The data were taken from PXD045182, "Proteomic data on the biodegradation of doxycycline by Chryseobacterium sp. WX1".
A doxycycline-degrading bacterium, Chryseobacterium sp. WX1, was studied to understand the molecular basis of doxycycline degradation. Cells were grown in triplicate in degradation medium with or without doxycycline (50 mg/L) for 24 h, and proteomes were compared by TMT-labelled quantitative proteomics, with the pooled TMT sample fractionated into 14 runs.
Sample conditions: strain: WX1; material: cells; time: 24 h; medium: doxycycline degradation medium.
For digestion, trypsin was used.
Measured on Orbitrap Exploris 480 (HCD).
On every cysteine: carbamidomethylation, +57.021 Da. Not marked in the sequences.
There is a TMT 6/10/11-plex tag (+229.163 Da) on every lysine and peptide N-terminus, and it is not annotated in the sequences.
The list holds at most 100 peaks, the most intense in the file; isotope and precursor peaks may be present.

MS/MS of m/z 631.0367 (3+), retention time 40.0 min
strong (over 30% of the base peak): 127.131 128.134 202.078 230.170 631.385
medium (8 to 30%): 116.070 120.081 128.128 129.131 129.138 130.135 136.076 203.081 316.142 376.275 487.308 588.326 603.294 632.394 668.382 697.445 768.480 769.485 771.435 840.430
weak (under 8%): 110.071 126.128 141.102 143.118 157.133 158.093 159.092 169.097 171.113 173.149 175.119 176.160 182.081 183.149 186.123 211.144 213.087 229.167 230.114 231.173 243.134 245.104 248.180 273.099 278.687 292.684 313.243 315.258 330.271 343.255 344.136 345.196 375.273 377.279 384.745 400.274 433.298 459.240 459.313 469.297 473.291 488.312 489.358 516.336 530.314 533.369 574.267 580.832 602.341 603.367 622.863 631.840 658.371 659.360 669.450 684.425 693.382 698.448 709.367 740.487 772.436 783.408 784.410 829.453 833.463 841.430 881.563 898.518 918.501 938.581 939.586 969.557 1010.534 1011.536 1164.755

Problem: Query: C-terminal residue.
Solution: Tyrosine, symbol Y.

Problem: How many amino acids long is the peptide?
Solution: The peptide has 14 residues.

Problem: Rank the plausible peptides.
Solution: LGSPLAIGIGDKEY
Match confidence: 99%

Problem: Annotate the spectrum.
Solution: whole tag 230.170; reporter 127.131; reporter 128.134; reporter 130.135; reporter 128.128; b6 768.480; reporter 129.131; reporter 129.138; imm. Y 136.076; b5 697.445; y5 840.430; b3 487.308; b6 13C 769.485; y3 668.382; b8 938.581; y7 1010.534; y5 13C 841.430; b8 13C 939.586; b2 400.274; y7 13C 1011.536; y4 783.408; b3-18 469.297; b5 13C 698.448; a6 740.487; b3 13C 488.312; internal GDKE 659.360; b7 881.563; y1 182.081; internal GDK 530.314; whole tag 13C 231.173; y4 13C 784.410; b1 343.255; a5 669.450; a1 315.258; a3 459.313; reporter 126.128

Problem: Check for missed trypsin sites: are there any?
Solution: The number of missed sites is 1: after K12.

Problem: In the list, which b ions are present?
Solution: b1, b2, b3, b5, b6, b7 and b8.